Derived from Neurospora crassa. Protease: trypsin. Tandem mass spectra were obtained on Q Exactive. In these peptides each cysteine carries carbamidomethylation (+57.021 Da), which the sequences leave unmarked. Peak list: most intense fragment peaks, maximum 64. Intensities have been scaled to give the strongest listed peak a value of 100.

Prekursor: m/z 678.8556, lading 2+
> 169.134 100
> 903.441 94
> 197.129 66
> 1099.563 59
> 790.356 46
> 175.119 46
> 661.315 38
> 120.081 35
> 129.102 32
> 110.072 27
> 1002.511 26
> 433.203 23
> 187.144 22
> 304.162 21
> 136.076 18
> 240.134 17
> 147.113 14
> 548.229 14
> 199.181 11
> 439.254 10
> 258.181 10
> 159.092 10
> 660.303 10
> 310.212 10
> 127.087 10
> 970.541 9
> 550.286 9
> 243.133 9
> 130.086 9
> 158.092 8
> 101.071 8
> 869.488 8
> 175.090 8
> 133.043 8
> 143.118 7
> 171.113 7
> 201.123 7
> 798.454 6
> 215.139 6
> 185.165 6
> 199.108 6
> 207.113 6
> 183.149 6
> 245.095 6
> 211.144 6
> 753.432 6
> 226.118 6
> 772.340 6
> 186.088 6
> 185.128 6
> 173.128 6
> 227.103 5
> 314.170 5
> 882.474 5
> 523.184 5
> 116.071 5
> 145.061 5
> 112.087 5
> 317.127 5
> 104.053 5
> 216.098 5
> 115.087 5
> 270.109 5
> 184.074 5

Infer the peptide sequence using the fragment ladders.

Converting the precursor at m/z 678.8556 (2+) to neutral mass gives 1355.697 Da.

Take water plus a proton (19.018) as the start and read the y series from the C-terminus:
y1 175.119: +156.101 = R
y2 304.162: +129.043 = E
y3 433.203: +129.041 = E
y4 548.229: +115.026 = D
y5 661.315: +113.086 = L/I
y6 790.356: +129.041 = E
y7 903.441: +113.085 = L/I
y8 1002.511: +99.070 = V
y9 1099.563: +97.052 = P
Remaining mass between the last y ion and MH+: 257.14 = a gap that may be E + K, or R + T (this step gives no order)

Partial sequence: <gap 257.14>PVLELDEER. Read L as L or I.

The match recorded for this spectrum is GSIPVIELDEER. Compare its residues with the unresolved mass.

257.14 = GSI (calculated 257.138)
Total: 1355.693 Da calculated, 1355.697 Da from the precursor.

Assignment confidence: near certain, 99%
Annotation: R-NH3 immonium at 112.087, b_2 at 145.061, y_1-NH3 at 158.092, int PV-CO at 169.134, int SI-CO at 173.128, y_1 at 175.119, int IP-CO at 183.149, int PV at 197.129, int SI at 201.123, int IP at 211.144, int IE-CO at 215.139, b_3-H2O at 240.134, int IE at 243.133, y_2 at 304.162, int IPV at 310.212, y_3 at 433.203, int PVIE at 439.254, y_4 at 548.229, y_9²⁺ at 550.286, y_5 at 661.315, y_6-H2O at 772.340, y_6 at 790.356, y_7 at 903.441, y_8 at 1002.511, y_9 at 1099.563